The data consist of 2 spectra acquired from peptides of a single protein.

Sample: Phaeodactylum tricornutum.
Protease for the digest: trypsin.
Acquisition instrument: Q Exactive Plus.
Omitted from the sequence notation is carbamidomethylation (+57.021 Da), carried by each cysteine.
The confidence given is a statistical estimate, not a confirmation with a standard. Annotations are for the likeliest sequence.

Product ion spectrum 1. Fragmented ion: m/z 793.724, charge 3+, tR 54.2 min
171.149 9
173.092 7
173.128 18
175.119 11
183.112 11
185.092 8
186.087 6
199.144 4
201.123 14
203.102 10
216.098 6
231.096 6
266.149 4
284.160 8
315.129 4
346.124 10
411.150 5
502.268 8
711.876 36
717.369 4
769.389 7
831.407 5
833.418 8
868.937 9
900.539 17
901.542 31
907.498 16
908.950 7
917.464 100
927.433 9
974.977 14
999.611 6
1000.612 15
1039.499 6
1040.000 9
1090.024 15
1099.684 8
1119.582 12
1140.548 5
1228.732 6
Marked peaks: y16²⁺ = 917.46, y12²⁺ = 711.88, a2 = 173.13, y8 = 907.50, y19²⁺ = 1090.02, b2 = 201.12, y17²⁺ = 974.98, y10 = 1119.58, y1 = 175.12, b2-H2O = 183.11, internal TT = 203.10, internal TED = 346.12, y18²⁺ isotope = 1040.00, y15²⁺ = 868.94, b3-H2O = 284.16, internal TT-H2O = 185.09, y14²⁺ = 833.42, y13²⁺ = 769.39, y16-NH3²⁺ = 908.95, internal TE = 231.10, y18²⁺ = 1039.50, y20²⁺ = 1140.55, internal AQD = 315.13
Peptide candidates:
1. VTTEDPAQDFRPDTGTINVFR (prob. 99%)

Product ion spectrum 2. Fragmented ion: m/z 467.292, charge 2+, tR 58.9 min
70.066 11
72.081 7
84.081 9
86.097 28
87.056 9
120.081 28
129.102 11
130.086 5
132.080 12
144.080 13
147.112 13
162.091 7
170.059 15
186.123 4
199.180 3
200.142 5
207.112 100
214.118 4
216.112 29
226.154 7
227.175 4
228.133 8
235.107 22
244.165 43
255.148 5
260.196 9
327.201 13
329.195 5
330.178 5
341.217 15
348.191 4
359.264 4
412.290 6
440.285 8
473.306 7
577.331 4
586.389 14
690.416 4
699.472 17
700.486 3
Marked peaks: a2 = 207.11, Imm-L/I = 86.10, Imm-F = 120.08, b2 = 235.11, y6 = 699.47, internal LLN = 341.22, y5 = 586.39, y1 = 147.11, internal LNV = 327.20, y1-H2O = 129.10, y2 = 260.20, Imm-K-NH3 = 84.08, Imm-N = 87.06, internal LN = 228.13, internal LLNV = 440.29, Imm-V = 72.08, y4 = 473.31, y1-NH3 = 130.09, b3-H2O = 330.18, internal NV-CO = 186.12, internal LL = 227.18, internal NV = 214.12, b3 = 348.19, y3 = 359.26, internal LL-CO = 199.18
Peptide candidates:
1. SFLLNVLK (prob. 99%)

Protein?
pyruvate carboxylase (PYC1, B7GBG1).

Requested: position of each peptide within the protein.
VTTEDPAQDFRPDTGTINVFR (436-456), SFLLNVLK (518-525).

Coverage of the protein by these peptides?
29 of 1252 residues, which is 2%.